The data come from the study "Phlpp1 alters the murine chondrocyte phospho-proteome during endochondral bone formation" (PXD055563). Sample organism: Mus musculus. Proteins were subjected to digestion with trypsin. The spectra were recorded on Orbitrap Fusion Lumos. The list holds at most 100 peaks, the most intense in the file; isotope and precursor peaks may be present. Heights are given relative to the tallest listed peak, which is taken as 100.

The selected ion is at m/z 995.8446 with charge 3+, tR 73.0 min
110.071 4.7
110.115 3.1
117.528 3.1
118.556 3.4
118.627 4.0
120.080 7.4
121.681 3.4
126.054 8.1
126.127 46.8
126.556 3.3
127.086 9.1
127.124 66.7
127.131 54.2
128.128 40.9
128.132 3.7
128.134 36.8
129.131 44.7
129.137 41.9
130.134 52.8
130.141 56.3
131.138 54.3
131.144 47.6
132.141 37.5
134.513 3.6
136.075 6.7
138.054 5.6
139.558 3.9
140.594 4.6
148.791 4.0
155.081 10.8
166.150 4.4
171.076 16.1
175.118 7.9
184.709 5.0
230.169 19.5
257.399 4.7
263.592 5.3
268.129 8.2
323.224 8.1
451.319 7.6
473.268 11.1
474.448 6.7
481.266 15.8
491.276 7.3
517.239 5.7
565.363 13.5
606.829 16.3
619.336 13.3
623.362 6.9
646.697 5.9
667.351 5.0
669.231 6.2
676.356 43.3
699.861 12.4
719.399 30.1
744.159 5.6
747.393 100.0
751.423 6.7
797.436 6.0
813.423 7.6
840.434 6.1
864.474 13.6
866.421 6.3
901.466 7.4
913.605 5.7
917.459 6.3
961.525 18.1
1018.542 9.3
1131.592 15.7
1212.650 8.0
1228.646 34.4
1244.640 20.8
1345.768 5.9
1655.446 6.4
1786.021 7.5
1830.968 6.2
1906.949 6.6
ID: [+304.2071]-GEQGAPGPSGFQGLP[+15.9949]GPP[+15.9949]GPP[+15.9949]GEGGK[+304.2071] - moderate, 65%
Measured neutral mass: 2984.512 Da
Fragment matches:
y1 451.319
y3 565.363
y5 751.423
y6 864.474
y7 961.525
y7++ 481.266
y8 1018.542
y9 1131.592
y10 1228.646
y12++ 699.861
b2 491.276
b3 619.336
b4 676.356
b5 747.393
b7 901.466
y15-NH3++ 840.434
b2-H2O 473.268
a5 719.399
int PG-CO 127.086
int PG 155.081
int P[+15.9949]G 171.076
int P[+15.9949]GP 268.129
int PSGFQ 517.239
imm F 120.080
tag reporter 126.127
tag reporter 127.124
tag reporter 127.131
tag reporter 128.128
tag reporter 128.132
tag reporter 128.134
tag reporter 129.131
tag reporter 129.137
tag reporter 130.134
tag reporter 130.141
tag reporter 131.138
tag reporter 131.144
tag reporter 132.141